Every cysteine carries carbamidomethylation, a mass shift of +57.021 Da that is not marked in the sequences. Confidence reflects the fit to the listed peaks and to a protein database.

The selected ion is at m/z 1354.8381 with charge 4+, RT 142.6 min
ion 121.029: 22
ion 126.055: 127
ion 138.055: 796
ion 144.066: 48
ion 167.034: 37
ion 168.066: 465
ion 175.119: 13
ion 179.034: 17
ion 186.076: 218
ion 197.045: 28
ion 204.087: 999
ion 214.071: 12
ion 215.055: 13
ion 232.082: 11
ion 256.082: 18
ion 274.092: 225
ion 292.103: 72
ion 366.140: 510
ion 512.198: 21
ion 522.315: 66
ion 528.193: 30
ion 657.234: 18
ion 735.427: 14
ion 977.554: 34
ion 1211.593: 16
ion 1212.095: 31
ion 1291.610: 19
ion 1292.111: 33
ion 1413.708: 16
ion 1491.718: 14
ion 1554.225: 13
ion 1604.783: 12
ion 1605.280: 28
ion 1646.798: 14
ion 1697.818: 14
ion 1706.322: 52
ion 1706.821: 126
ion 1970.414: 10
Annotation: ox HexNAc fragment = 138.055 | ox HexNAc fragment = 144.066 | ox HexNAc-2H2O = 168.066 | y1 = 175.119 | ox HexNAc-H2O = 186.076 | ox HexNAc = 204.087 | ox NeuAc-H2O = 274.092 | ox NeuAc = 292.103 | ox HexHexNAc = 366.140 | ox HexHexNAcFuc = 512.198 | y4 = 522.315 | ox Hex2HexNAc = 528.193 | ox HexHexNAcNeuAc = 657.234 | y6 = 735.427 | y8 = 977.554 | y21^2 = 1211.593 | y21^2 iso1 = 1212.095 | y22^2 = 1291.610 | y22^2 iso1 = 1292.111 | y12 = 1413.708 | Y0^2 = 1604.783 | Y0^2 iso1 = 1605.280 | Y1^2 = 1706.322 | Y1^2 iso1 = 1706.821
Peptide call: INGTQICPNDLVAFHDFSSDLENVPHLR carrying about 2206 Da of N-glycan of unsettled composition, taking the precursor as the M+2 isotope peak - probable
Measured neutral mass: 5415.323 Da

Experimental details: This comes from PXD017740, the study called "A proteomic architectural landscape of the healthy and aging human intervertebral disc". The sample was obtained from Homo sapiens. Digest: trypsin. Acquired on Orbitrap Fusion Lumos with HCD.